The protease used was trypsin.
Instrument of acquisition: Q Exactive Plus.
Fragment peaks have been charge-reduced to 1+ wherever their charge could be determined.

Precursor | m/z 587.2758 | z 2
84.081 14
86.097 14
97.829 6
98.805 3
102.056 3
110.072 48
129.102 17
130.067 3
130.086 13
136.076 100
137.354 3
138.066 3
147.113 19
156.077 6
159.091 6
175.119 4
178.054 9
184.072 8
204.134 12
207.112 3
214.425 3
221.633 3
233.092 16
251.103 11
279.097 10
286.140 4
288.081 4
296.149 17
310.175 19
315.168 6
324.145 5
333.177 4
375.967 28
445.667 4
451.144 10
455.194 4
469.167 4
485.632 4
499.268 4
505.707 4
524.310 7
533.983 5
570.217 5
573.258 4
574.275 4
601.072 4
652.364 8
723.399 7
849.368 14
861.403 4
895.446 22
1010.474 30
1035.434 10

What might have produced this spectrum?
YDD[+57.0215]AQTIYK
Certainty: 0.90

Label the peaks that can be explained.
84.081 [Imm-K-NH3], 86.097 [Imm-L/I], 129.102 [y1-H2O], 130.086 [y1-NH3], 136.076 [Imm-Y], 147.113 [y1], 251.103 [a2], 279.097 [b2], 288.081 [internal DD[+57.0215]], 310.175 [y2], 451.144 [b3], 524.310 [y4], 652.364 [y5], 723.399 [y6], 895.446 [y7], 1010.474 [y8]

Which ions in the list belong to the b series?
b2 and b3.

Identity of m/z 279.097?
You are looking at b2 at m/z 279.097, which corresponds to the first 2 residues (YD), charge 1+.

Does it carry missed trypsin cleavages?
None present.

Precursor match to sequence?
The calculated value is m/z 587.2748, and the resulting error is +1.8 ppm.